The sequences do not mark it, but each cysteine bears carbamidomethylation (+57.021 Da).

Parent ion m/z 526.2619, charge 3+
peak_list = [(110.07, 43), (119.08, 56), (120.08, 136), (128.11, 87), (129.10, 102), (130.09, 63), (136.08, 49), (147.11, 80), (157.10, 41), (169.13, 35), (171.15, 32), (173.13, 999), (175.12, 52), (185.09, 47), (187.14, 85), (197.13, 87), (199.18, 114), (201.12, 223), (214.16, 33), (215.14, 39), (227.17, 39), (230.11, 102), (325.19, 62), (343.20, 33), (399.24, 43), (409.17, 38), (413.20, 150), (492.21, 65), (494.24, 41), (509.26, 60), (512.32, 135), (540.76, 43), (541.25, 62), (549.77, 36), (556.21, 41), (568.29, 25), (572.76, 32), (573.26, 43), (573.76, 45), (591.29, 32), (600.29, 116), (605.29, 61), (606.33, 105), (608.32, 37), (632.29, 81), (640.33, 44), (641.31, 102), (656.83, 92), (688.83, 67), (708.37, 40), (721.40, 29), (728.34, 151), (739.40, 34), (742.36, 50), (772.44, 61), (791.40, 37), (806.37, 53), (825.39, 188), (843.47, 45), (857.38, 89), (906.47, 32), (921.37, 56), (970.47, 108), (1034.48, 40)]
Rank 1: SILTQIDHIM(+15.99)M(+15.99)DK
Match confidence: 99%
Theoretical neutral mass: 1575.7637 Da
Mass error: +0.1 ppm
Bond coverage: 8 of 12
From protein: Protein AATF (Aatf, Q9JKX4)
Protein positions: 357-369
Protein's organism: Mus musculus
Measured neutral mass: 1575.764 Da
Order not fixed by the main ion series: S1-I2, T4-Q5, H8-I9, M11-D12
Assigned peaks:
* 110.07 = immonium H
* 129.10 = y1-18
* 130.09 = y1-17
* 147.11 = y1
* 173.13 = a2
* 201.12 = b2
* 325.19 = internal LTQ-18
* 343.20 = internal LTQ
* 409.17 = y3
* 492.21 = y4-64
* 556.21 = y4
* 572.76 = y9-18^2+
* 573.26 = y9-17^2+
* 573.76 = y9-17^2+ isotope
* 600.29 = y10-64^2+
* 605.29 = y5-64
* 632.29 = y10^2+
* 656.83 = y11-64^2+
* 688.83 = y11^2+
* 742.36 = y6-64
* 806.37 = y6
* 857.38 = y7-64
* 921.37 = y7
* 970.47 = y8-64
* 1034.48 = y8
Likely co-fragmented peptide: RIELPYAEPAFGSK, charge 3, m/z 526.62; its peaks: b3 399.24, b4 512.32, b6 772.44, b7 843.47

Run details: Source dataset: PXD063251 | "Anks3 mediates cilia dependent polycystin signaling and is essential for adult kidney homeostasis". The sample analysed here came from Mus musculus. Sample details: strain: Pkd1 flox/flox; Pax8rtTA; TetOCre; material: primary kidney cell culture; extract: anti-Anks3 immunoprecipitate, 75 kDa gel band. For digestion, trypsin was used. Instrument = Q Exactive Plus.